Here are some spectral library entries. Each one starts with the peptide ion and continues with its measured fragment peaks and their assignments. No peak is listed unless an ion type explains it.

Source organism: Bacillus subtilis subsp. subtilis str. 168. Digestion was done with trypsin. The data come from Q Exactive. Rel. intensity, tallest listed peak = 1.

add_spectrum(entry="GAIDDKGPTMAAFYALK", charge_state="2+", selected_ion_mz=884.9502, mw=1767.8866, data=[(101.0719,0.05,"a2"),(120.0812,0.31,"imm. F"),(129.0662,0.07,"b2"),(129.1025,0.81,"y1-H2O"),(130.0869,0.13,"y1-NH3"),(136.0759,0.39,"imm. Y"),(147.1130,0.40,"y1"),(229.1181,0.12,"int ID"),(235.1074,0.05,"int YA"),(242.1504,0.18,"b3"),(244.1297,0.20,"int DK"),(260.1972,0.33,"y2"),(283.1422,0.05,"int FY-CO"),(311.1388,0.04,"int FY"),(331.2337,0.25,"y3"),(344.1451,0.14,"int IDD"),(357.1777,0.12,"b4"),(382.1772,0.06,"int AFY"),(472.2013,0.12,"b5"),(494.2985,0.18,"y4"),(520.2477,0.05,"b11-H2O^2"),(529.2502,0.14,"b11^2"),(582.2901,0.03,"b6-H2O"),(600.2986,0.10,"b6"),(638.3068,0.04,"b13^2"),(639.3112,0.09,"b7-H2O"),(641.3587,0.10,"y5"),(657.3207,0.18,"b7"),(712.4027,0.06,"y6"),(764.3759,0.08,"y14^2"),(783.4368,0.11,"y7"),(820.9207,0.05,"y15^2"),(875.9456,0.04,"p-H2O^2"),(876.4390,0.05,"p-NH3^2"),(1110.5287,0.08,"b12-H2O"),(1112.5830,0.41,"y10"),(1128.5363,0.20,"b12"),(1169.6013,1.00,"y11"),(1275.5962,0.19,"b13"),(1297.6949,0.24,"y12"),(1412.7205,0.10,"y13"),(1509.6978,0.12,"b15"),(1527.7352,0.04,"y14"),(1768.8972,0.97,"p")])
Probability: 0.99

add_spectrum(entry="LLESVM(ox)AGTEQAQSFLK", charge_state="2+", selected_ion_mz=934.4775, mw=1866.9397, data=[(147.1125,0.32,"y1"),(199.1812,0.61,"a2"),(227.1759,1.00,"b2"),(260.1978,0.19,"y2"),(425.2412,0.12,"b4-H2O"),(443.2509,0.12,"b4"),(821.4521,0.15,"y7"),(1179.5994,0.39,"y11"),(1326.6250,0.19,"y12")])
Probability: 0.99

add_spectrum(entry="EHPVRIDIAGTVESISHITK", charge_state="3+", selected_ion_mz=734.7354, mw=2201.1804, data=[(110.0717,0.54,"imm. H"),(129.1025,0.43,"y1-H2O"),(130.0867,0.14,"y1-NH3"),(147.1133,0.25,"y1"),(173.1289,0.24,"int TV-CO"),(183.1130,0.10,"int TV-H2O"),(201.1236,0.23,"int TV"),(239.1144,0.11,"a2"),(248.1619,0.12,"y2"),(249.0985,0.65,"b2-H2O"),(258.1451,0.10,"int GTV"),(267.1091,1.00,"b2"),(338.1825,0.06,"int ISH"),(361.2443,0.06,"y3"),(387.1875,0.05,"int GTVE"),(415.2223,0.06,"b7-H2O^2"),(577.3125,0.05,"y11-H2O^2"),(581.3414,0.07,"int PVRID"),(585.3310,0.28,"y5"),(595.3250,0.05,"b11^2"),(785.4514,0.18,"y7"),(914.4957,0.25,"y8"),(960.5338,0.07,"b8"),(995.5584,0.18,"y9-H2O"),(1013.5622,0.06,"y9"),(1153.6174,0.05,"y11-H2O"),(1171.6333,0.13,"y11"),(1936.0889,0.85,"y18")])
Probability: 0.99